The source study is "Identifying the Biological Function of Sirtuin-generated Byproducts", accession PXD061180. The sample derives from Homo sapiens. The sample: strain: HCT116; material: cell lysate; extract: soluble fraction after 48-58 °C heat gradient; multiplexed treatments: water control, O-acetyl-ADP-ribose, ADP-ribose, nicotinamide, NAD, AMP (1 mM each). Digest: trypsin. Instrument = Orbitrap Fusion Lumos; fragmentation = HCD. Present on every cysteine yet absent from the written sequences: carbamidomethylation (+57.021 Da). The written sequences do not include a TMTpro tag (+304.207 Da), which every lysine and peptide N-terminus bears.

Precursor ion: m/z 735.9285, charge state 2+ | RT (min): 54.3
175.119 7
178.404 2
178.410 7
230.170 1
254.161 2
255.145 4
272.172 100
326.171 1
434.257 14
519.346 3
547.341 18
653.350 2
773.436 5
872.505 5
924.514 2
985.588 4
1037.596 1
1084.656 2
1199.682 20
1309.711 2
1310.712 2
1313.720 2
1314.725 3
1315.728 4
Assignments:
272.172 → y2
1199.682 → b8
547.341 → b2
434.257 → b1
175.119 → y1
872.505 → b5
773.436 → b4
255.145 → y2-NH3
985.588 → b6
519.346 → a2
924.514 → y8
653.350 → int PEVLVD
254.161 → y2-H2O
1084.656 → b7
1037.596 → y9
326.171 → int PEV
Peptide call: EIPEVLVDPR (prob. 0.99)
Modifications: only the fixed ones | Formula: C60[13C]7H112N14[15N]2O20 | Mass error: +0.7 ppm | Intensity explained: 89% | Backbone bonds with an ion: 8 of 9 | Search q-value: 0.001 | Source protein: Serine/threonine-protein kinase PLK1 (PLK1, P53350) | Position in protein: 39-48 | Species: Homo sapiens | Observed mass: 1469.842 Da | Stretches of unproven order: P3-E4